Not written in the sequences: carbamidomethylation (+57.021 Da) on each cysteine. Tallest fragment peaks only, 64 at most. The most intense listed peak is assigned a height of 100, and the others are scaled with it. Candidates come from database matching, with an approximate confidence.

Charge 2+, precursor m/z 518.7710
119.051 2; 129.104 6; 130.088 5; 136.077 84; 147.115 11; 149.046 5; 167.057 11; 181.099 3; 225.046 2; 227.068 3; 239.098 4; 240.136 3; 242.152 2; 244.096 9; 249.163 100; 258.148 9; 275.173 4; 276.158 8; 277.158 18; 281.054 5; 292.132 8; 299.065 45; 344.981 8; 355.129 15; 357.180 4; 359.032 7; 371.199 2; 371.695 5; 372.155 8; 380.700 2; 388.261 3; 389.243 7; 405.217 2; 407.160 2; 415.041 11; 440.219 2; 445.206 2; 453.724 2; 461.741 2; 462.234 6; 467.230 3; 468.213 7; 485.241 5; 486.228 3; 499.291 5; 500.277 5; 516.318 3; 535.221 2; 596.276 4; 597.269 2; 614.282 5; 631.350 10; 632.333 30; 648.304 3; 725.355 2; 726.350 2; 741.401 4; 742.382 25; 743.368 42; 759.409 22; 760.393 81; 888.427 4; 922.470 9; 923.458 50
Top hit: LYQDQLQ[Deamidated]K
Assignment confidence: 80%
Runners-up: LYQDQ[Deamidated]LQK, 20%
The doubt is over which residue is modified.
Observed mass: 1035.527 Da
Fragment assignments for the first candidate: 129.104 = y1-H2O, 130.088 = y1-NH3, 136.077 = immonium Y, 147.115 = y1, 242.152 = internal QL, 244.096 = internal QD, 249.163 = a2, 258.148 = y2-H2O, 276.158 = y2, 277.158 = b2, 292.132 = internal YQ, 357.180 = internal DQL, 371.199 = internal QLQ[Deamidated], 371.695 = y6-H2O^2, 372.155 = internal QDQ, 380.700 = y6^2, 389.243 = y3, 405.217 = b3, 407.160 = internal YQD, 453.724 = y7-NH3^2, 462.234 = y7^2, 485.241 = internal QDQL, 486.228 = internal DQLQ[Deamidated], 499.291 = y4-H2O, 500.277 = y4-NH3, 535.221 = internal YQDQ, 632.333 = y5, 648.304 = b5, 742.382 = y6-H2O, 760.393 = y6, 923.458 = y7

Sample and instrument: This one is from Homo sapiens. Proteins were digested with trypsin. The data were collected using HCD fragmentation.